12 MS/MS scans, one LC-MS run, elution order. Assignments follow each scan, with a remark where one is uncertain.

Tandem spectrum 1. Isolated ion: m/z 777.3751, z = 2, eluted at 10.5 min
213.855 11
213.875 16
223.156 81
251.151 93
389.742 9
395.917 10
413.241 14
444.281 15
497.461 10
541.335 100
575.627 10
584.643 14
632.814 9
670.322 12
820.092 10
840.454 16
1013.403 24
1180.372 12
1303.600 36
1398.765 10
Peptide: HLSTC(cam)DGQNPPK(lac)K, 40%
Interpreted peaks:
m/z 444.281: y(3)+
m/z 541.335: y(4)+
m/z 840.454: y(7)+
m/z 1303.600: y(11)+
m/z 251.151: b(2)+
m/z 1013.403: b(9)+
m/z 223.156: a(2)+

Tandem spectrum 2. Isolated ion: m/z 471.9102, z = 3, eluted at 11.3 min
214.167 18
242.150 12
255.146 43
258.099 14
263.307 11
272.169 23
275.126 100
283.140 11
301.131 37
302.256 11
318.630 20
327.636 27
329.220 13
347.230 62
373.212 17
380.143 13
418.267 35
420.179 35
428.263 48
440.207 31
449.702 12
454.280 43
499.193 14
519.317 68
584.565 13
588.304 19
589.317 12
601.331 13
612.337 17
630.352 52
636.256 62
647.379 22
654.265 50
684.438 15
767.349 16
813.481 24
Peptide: HHYESLQTAK(lac)K, 85%
Monoisotopic mass: 1412.7048 Da
Matched intensity: 62%
Interpreted peaks:
m/z 347.230: y(2)+
m/z 418.267: y(3)+
m/z 519.317: y(4)+
m/z 647.379: y(5)+
m/z 275.126: b(2)+
m/z 654.265: b(5)+
m/z 327.636: b(5)++
m/z 767.349: b(6)+
m/z 329.220: y(2)-H2O+
m/z 630.352: y(5)-NH3+
m/z 420.179: b(3)-H2O+
m/z 636.256: b(5)-H2O+
m/z 318.630: b(5)-H2O++
m/z 242.150: internal LQ
m/z 301.131: internal HY
m/z 373.212: internal TAK(lac)
m/z 380.143: internal YES

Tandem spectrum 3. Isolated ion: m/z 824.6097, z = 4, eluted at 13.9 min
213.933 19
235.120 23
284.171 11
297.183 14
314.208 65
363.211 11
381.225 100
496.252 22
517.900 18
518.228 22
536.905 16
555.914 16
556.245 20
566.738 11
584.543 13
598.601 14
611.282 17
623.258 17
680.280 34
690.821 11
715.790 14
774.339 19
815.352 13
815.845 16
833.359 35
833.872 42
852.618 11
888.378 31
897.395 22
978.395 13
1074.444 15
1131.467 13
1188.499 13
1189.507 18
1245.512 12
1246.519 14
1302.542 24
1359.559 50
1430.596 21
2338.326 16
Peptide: LK(lac)TDNAGDQHGGGGGGGGGAGAAGGGGGGENYDDPHK at M+1, 90%
Monoisotopic mass: 3293.3954 Da
Matched intensity: 80%
Interpreted peaks:
m/z 284.171: y(2)+
m/z 381.225: y(3)+
m/z 496.252: y(4)+
m/z 611.282: y(5)+
m/z 774.339: y(6)+
m/z 888.378: y(7)+
m/z 1074.444: y(9)+
m/z 1131.467: y(10)+
m/z 1188.499: y(11)+
m/z 1245.512: y(12)+
m/z 623.258: y(12)++
m/z 1302.542: y(13)+
m/z 1359.559: y(14)+
m/z 680.280: y(14)++
m/z 1430.596: y(15)+
m/z 715.790: y(15)++
m/z 815.352: y(18)++
m/z 314.208: b(2)+
m/z 690.821: b(14)++
m/z 517.900: b(17)+++
m/z 536.905: b(18)+++
m/z 833.359: b(19)++
m/z 555.914: b(19)+++
m/z 897.395: b(21)++
m/z 598.601: b(21)+++
m/z 297.183: b(2)-NH3+
m/z 235.120: internal PH
m/z 556.245: b(19)+++ iso1
m/z 1189.507: y(11)+ iso1
m/z 1246.519: y(12)+ iso1

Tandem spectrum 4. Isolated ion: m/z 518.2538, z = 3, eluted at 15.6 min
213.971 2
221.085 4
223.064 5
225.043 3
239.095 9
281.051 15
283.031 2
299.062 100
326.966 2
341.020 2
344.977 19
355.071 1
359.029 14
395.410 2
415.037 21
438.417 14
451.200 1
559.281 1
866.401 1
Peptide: VSYSHIQSK(lac)C(cam)GSK, 35%
Interpreted peaks:
m/z 451.200: y(4)+
m/z 866.401: y(7)+

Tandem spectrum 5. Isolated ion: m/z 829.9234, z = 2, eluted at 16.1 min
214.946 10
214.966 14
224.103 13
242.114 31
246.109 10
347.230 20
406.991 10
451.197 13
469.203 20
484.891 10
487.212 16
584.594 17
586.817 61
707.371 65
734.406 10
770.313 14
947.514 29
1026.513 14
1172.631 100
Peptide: TGSPGSPGAGGVQSTAK(lac)K, 40%
Interpreted peaks:
m/z 347.230: y(2)+
m/z 734.406: y(6)+
m/z 947.514: y(9)+
m/z 1172.631: y(12)+
m/z 586.817: y(12)++
m/z 707.371: y(15)++
m/z 246.109: b(3)+
m/z 487.212: b(6)+
m/z 469.203: b(6)-H2O+
m/z 224.103: internal GSP-H2O
m/z 242.114: internal GSP

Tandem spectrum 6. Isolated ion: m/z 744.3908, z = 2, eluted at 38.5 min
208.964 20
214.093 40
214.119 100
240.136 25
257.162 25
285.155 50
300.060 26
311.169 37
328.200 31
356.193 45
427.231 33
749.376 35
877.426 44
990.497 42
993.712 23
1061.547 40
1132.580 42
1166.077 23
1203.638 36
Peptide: AAAAAAALQAK(lac)SDEK, 80%; else AAAAAAALQAKSDEK(lac), 10%
The site of the modification is ambiguous.
Interpreted peaks (top candidate):
m/z 749.376: y(6)+
m/z 877.426: y(7)+
m/z 1061.547: y(9)+
m/z 1132.580: y(10)+
m/z 214.119: b(3)+
m/z 285.155: b(4)+
m/z 356.193: b(5)+
m/z 427.231: b(6)+
m/z 257.162: a(4)+
m/z 328.200: a(5)+

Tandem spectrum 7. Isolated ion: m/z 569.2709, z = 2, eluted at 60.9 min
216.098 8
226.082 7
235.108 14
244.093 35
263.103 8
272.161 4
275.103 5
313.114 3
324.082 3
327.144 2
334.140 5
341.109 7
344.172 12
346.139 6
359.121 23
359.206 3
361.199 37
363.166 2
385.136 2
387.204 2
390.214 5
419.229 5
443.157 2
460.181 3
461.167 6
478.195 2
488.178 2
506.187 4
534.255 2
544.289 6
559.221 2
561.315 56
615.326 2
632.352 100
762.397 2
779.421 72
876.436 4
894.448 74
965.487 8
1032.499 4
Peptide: DGADFAK(lac)WR, 90%
Monoisotopic mass: 1136.5251 Da
Matched intensity: 93%
Interpreted peaks:
m/z 361.199: y(2)+
m/z 561.315: y(3)+
m/z 632.352: y(4)+
m/z 779.421: y(5)+
m/z 390.214: y(5)++
m/z 894.448: y(6)+
m/z 965.487: y(7)+
m/z 244.093: b(3)+
m/z 359.121: b(4)+
m/z 506.187: b(5)+
m/z 344.172: y(2)-NH3+
m/z 544.289: y(3)-NH3+
m/z 615.326: y(4)-NH3+
m/z 762.397: y(5)-NH3+
m/z 876.436: y(6)-H2O+
m/z 226.082: b(3)-H2O+
m/z 341.109: b(4)-H2O+
m/z 488.178: b(5)-H2O+
m/z 559.221: b(6)-H2O+
m/z 216.098: a(3)+
m/z 478.195: a(5)+
m/z 235.108: internal DF-CO
m/z 263.103: internal DF
m/z 272.161: internal AK(lac)
m/z 334.140: internal ADF
m/z 359.206: internal K(lac)W-CO
m/z 387.204: internal K(lac)W
m/z 419.229: internal FAK(lac)
m/z 534.255: internal DFAK(lac)

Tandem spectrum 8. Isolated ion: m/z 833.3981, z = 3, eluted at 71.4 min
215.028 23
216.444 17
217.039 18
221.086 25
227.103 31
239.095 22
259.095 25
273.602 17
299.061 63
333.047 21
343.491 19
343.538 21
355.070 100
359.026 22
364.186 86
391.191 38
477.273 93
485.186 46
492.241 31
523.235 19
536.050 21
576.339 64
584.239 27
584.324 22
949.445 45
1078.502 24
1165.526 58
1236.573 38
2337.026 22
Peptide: YK(lac)LVPEEETTASENTEITSER, 40%
Interpreted peaks:
m/z 391.191: y(3)+
m/z 492.241: y(4)+
m/z 949.445: y(8)+
m/z 1078.502: y(9)+
m/z 1165.526: y(10)+
m/z 1236.573: y(11)+
m/z 364.186: b(2)+
m/z 477.273: b(3)+
m/z 576.339: b(4)+
m/z 227.103: internal PE
m/z 259.095: internal EE
m/z 485.186: internal PEEE

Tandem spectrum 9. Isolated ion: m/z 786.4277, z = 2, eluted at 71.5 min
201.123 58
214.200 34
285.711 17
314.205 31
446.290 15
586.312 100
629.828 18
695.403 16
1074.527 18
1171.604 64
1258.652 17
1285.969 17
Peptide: SILSPGGSC(cam)GPIK(lac)VK, 25%
Interpreted peaks:
m/z 446.290: y(3)+
m/z 1171.604: y(11)+
m/z 586.312: y(11)++
m/z 1258.652: y(12)+
m/z 629.828: y(12)++
m/z 201.123: b(2)+
m/z 314.205: b(3)+

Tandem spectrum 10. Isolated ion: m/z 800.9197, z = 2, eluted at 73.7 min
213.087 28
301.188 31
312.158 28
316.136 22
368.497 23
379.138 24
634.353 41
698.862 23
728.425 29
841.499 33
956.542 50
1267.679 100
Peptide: VSM(ox)PDVDLNLK(lac)GPK, 35%
Interpreted peaks:
m/z 301.188: y(3)+
m/z 728.425: y(6)+
m/z 841.499: y(7)+
m/z 956.542: y(8)+
m/z 1267.679: y(11)+
m/z 634.353: y(11)++
m/z 698.862: y(12)-H2O++
m/z 316.136: b(3)-H2O+
m/z 213.087: internal PD

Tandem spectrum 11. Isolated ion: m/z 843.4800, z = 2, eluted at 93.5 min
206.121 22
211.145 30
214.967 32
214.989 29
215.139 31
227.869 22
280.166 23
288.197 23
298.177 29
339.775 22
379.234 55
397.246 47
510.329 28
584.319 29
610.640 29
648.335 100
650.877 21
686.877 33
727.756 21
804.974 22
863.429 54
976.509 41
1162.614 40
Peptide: ITVPLSVISQPM(ox)K(lac)GK, 35%
Interpreted peaks:
m/z 648.335: y(5)+
m/z 863.429: y(7)+
m/z 976.509: y(8)+
m/z 1162.614: y(10)+
m/z 686.877: y(12)++
m/z 215.139: b(2)+
m/z 280.166: internal TVP-H2O
m/z 298.177: internal TVP
m/z 397.246: internal VPLS
m/z 510.329: internal PLSVI

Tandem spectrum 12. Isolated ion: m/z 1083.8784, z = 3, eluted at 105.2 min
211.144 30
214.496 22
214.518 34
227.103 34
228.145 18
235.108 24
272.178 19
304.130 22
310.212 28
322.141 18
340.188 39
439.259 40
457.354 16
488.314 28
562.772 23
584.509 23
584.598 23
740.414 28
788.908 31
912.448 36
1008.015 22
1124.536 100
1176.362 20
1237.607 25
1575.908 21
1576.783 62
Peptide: YASIC(cam)QQN(deam)GIVPIVEPEILPDGDHDLK(lac)R, 35%
Interpreted peaks:
m/z 488.314: y(3)+
m/z 740.414: y(5)+
m/z 912.448: y(7)+
m/z 1124.536: y(9)+
m/z 562.772: y(9)++
m/z 1237.607: y(10)+
m/z 1576.783: y(13)+
m/z 788.908: y(13)++
m/z 1008.015: y(17)++
m/z 235.108: b(2)+
m/z 322.141: b(3)+
m/z 304.130: b(3)-H2O+
m/z 211.144: internal PI
m/z 227.103: internal EP
m/z 310.212: internal IVP
m/z 340.188: internal PEI
m/z 439.259: internal PIVE

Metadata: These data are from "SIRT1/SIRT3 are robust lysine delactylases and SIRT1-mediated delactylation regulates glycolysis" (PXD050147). Sampled organism(s): Homo sapiens. HepG2 cell lysates were digested in solution with trypsin. Peptides were enriched with pan anti-Kla or pan anti-Kac antibody beads in NETN buffer, eluted with 0.1% TFA, and analysed label-free on a Q Exactive HF. The sample: strain: HepG2; material: cells; health: hepatoblastoma; genotype: wild type; extract: lysine lactylation peptide enrichment (pan anti-Kla). Digestion of the proteins employed trypsin. Fragmentation was carried out by HCD, with Q Exactive HF as the instrument.